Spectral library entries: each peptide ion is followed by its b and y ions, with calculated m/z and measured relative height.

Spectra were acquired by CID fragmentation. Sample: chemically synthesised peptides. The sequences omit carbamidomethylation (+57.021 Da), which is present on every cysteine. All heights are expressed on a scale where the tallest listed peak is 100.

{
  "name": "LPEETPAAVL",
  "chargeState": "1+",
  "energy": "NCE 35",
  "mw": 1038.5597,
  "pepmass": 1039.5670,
  "MZ": [340.187,373.245,469.229,470.297,570.277,571.345,667.330,700.388,738.367,809.404,829.430,908.472,926.483],
  "intensity": [1,1,3,25,20,7,1,1,7,37,1,100,8],
  "annotation": ["b3","y4","b4","y5","b5","y6","b6","y7","b7","b8","y8","b9","y9"]
}

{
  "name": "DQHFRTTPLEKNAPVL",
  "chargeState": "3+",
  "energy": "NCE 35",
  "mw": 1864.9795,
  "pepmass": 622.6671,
  "MZ": [191.079,231.170,244.093,321.203,328.223,342.664,381.152,393.188,399.260,442.266,443.712,490.792,492.238,513.303,528.220,548.780,613.302,641.398,669.891,677.349,684.321,734.371,743.425,769.889,770.441,785.369,811.954,818.416,867.950,883.525,886.417,980.578,983.469,1081.625,1096.553,1225.596],
  "intensity": [1,2,5,1,7,7,5,5,11,4,33,39,27,11,11,20,74,3,12,10,13,13,32,20,33,30,63,21,100,6,14,27,4,1,1,4],
  "annotation": ["b3²⁺","y2","b2","y6²⁺","y3","b5²⁺","b3","b6²⁺","y4","y8²⁺","b7²⁺","y9²⁺","b8²⁺","y5","b4","b9²⁺","b10²⁺","y6","y12²⁺","b11²⁺","b5","b12²⁺","y13²⁺","b13²⁺","y7","b6","y14²⁺","b14²⁺","b15²⁺","y8","b7","y9","b8","y10","b9","b10"]
}

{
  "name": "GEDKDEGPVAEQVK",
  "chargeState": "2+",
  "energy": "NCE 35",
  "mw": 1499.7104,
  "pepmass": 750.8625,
  "MZ": [246.181,302.098,366.146,374.240,414.235,414.672,430.193,464.206,499.725,503.282,536.269,545.220,564.246,574.320,600.317,628.276,657.830,673.388,674.263,677.810,722.352,731.284,770.441,827.462,828.337,927.405,956.505,998.443,1071.532,1127.485,1199.627,1255.544,1314.654,1354.612],
  "intensity": [4,3,1,8,1,1,8,2,1,15,1,32,3,41,47,4,100,3,39,4,8,14,33,99,28,23,59,16,80,15,2,12,2,19],
  "annotation": ["y2","b3","b7²⁺","y3","y8²⁺","b8²⁺","b4","b9²⁺","b10²⁺","y4","y10²⁺","b5","b11²⁺","y5","y11²⁺","b12²⁺","y12²⁺","y6","b6","b13²⁺","y13²⁺","b7","y7","y8","b8","b9","y9","b10","y10","b11","y11","b12","y12","b13"]
}

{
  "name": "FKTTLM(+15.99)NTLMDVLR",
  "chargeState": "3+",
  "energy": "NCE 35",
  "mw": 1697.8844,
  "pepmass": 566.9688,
  "MZ": [175.119,189.113,251.653,276.171,288.203,296.179,317.173,369.696,373.715,377.218,387.271,424.239,426.718,477.242,478.266,481.260,502.298,533.784,591.350,599.304,611.320,633.339,656.817,706.352,712.368,738.385,746.423,762.894,776.415,847.471,852.428,953.476,961.514,1066.560,1108.549,1197.601],
  "intensity": [2,1,1,8,5,1,6,4,3,1,7,2,2,24,3,3,42,33,11,3,3,100,6,3,10,6,30,1,3,2,4,4,4,3,1,1],
  "annotation": ["y1","b3²⁺","y4²⁺","b2","y2","b5²⁺","y5²⁺","b6²⁺","y6²⁺","b3","y3","y7²⁺","b7²⁺","b8²⁺","b4","y8²⁺","y4","b9²⁺","b5","b10²⁺","y10²⁺","y5","b11²⁺","b12²⁺","y12²⁺","b6","y6","b13²⁺","y13²⁺","y7","b7","b8","y8","b9","y9","b10"]
}

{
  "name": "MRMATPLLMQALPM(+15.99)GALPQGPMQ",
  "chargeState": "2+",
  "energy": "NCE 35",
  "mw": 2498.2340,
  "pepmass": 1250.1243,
  "MZ": [375.170,419.189,432.191,490.226,560.250,591.274,657.302,679.361,688.327,770.387,801.405,801.411,841.424,865.435,898.445,914.495,921.977,970.503,1034.532,1045.480,1045.536,1063.043,1111.569,1142.533,1173.594,1177.090,1255.617,1326.654,1357.715,1454.713,1454.768,1585.754,1601.803,1658.825,1698.838,1729.862,1811.922,1842.946,1908.974,1939.999],
  "intensity": [1,1,5,1,1,4,50,1,1,8,4,4,1,1,3,9,1,1,2,12,12,3,1,80,9,11,1,3,100,5,5,5,4,1,2,9,1,59,6,1],
  "annotation": ["y3","b3","y4","b4","y5","b5","y6","b12²⁺","b6","y7","b14²⁺","b7","y8","b16²⁺","y9","b8","b17²⁺","b18²⁺","b19²⁺","y10","b9","b20²⁺","b21²⁺","y11","b10","b22²⁺","y12","y13","b12","y14","b13","y15","b14","b15","y16","b16","y17","b17","y18","b18"]
}

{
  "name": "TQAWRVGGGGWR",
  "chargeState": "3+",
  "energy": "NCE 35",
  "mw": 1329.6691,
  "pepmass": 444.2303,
  "MZ": [175.119,181.103,230.114,238.124,266.635,295.146,301.151,322.169,344.680,361.198,371.703,400.214,418.220,422.730,428.725,457.236,475.241,485.746,487.230,515.770,532.263,578.786,589.284,615.318,643.331,688.353,742.399,799.421,844.454,856.442],
  "intensity": [2,1,77,1,2,3,17,6,2,1,6,9,100,23,4,1,4,2,3,79,11,2,14,15,2,2,2,1,1,1],
  "annotation": ["y1","y2²⁺","b2","y4²⁺","y5²⁺","y6²⁺","b3","b5²⁺","y7²⁺","y2","b6²⁺","b7²⁺","y3","y8²⁺","b8²⁺","b9²⁺","y4","b10²⁺","b4","y9²⁺","y5","b11²⁺","y6","y11²⁺","b5","y7","b6","b7","y8","b8"]
}

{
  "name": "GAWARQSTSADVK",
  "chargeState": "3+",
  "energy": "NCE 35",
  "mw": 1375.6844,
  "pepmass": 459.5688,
  "MZ": [129.066,147.113,181.108,246.181,260.142,271.645,310.666,315.145,335.675,354.182,361.208,379.191,386.182,418.211,429.714,432.245,473.230,496.262,508.749,519.277,531.781,542.283,566.263,615.797,620.325,624.820,660.339,670.342,707.357,757.374,835.416,858.422,1131.518],
  "intensity": [1,3,1,26,2,3,4,10,8,2,1,14,8,6,19,11,3,16,1,25,58,5,31,7,12,100,2,3,6,2,2,1,1],
  "annotation": ["b2","y1","y3²⁺","y2","y5²⁺","b5²⁺","y6²⁺","b3","b6²⁺","y7²⁺","y3","b7²⁺","b4","y8²⁺","b8²⁺","y4","b9²⁺","y9²⁺","b10²⁺","y5","y10²⁺","b5","b11²⁺","b12²⁺","y6","y11²⁺","y12²⁺","b6","y7","b7","y8","b8","b11"]
}

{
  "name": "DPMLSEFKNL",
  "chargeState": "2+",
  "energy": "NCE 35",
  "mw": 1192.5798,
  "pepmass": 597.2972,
  "MZ": [213.087,246.145,344.127,369.195,374.240,457.212,474.728,491.257,521.308,531.750,539.784,544.244,650.351,673.286,737.383,820.355,850.467,948.450,981.507,1062.492],
  "intensity": [2,4,6,14,8,11,17,5,9,100,31,12,5,5,19,15,7,20,2,21],
  "annotation": ["b2","y2","b3","y6²⁺","y3","b4","b8²⁺","y8²⁺","y4","b9²⁺","y9²⁺","b5","y5","b6","y6","b7","y7","b8","y8","b9"]
}

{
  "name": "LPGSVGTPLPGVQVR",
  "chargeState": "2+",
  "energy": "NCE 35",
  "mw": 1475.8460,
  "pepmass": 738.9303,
  "MZ": [211.144,268.166,274.187,355.198,402.246,433.266,454.266,483.790,501.314,511.287,512.301,558.336,605.351,612.335,633.862,655.389,682.388,709.388,768.473,822.472,865.525,919.525,966.573,976.546,1023.595,1075.615,1122.663,1203.673,1209.695,1266.716,1302.742,1363.769],
  "intensity": [1,1,1,4,6,1,7,2,1,3,2,4,1,10,1,44,32,3,3,12,100,2,13,2,47,4,8,1,2,6,3,1],
  "annotation": ["b2","b3","y2","b4","y3","y8²⁺","b5","y9²⁺","y4","b6","y10²⁺","y5","y12²⁺","b7","y13²⁺","y6","y14²⁺","b8","y7","b9","y8","b10","y9","b11","y10","b12","y11","b13","y12","y13","b14","y14"]
}

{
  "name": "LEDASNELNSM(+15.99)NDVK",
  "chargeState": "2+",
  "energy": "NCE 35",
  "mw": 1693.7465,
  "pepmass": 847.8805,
  "MZ": [243.134,246.181,358.161,361.208,412.184,429.198,475.251,516.230,533.248,590.269,622.286,630.273,633.785,669.304,709.319,726.817,759.316,791.339,823.361,872.400,936.445,986.443,1065.488,1073.475,1179.531,1220.510,1266.563,1334.553,1337.600,1449.580,1452.627,1548.648],
  "intensity": [1,5,11,5,1,7,16,5,1,1,15,10,4,5,67,25,26,5,100,23,73,18,34,6,33,7,41,4,11,13,11,14],
  "annotation": ["b2","y2","b3","y3","y7²⁺","b4","y4","b5","y9²⁺","y10²⁺","y5","b6","y11²⁺","y12²⁺","y6","y13²⁺","b7","y14²⁺","y7","b8","y8","b9","y9","b10","y10","b11","y11","b12","y12","b13","y13","b14"]
}

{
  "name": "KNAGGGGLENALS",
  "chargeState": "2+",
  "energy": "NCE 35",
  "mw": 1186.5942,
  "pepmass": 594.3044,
  "MZ": [219.134,243.127,243.145,290.171,314.182,328.180,371.204,392.701,404.214,428.225,449.723,485.241,485.247,533.257,541.783,542.268,646.341,655.352,703.362,760.384,784.395,817.405,874.427,898.438,945.464,969.475,1059.506,1082.559],
  "intensity": [3,1,1,1,1,1,1,1,1,2,1,29,29,77,100,100,1,5,1,1,7,1,3,4,2,21,1,1],
  "annotation": ["y2","b6²⁺","b2","y3","b3","b8²⁺","b4","b9²⁺","y4","b5","b10²⁺","b11²⁺","b6","y5","b12²⁺","b7","y6","b8","y7","y8","b9","y9","y10","b10","y11","b11","y12","b12"]
}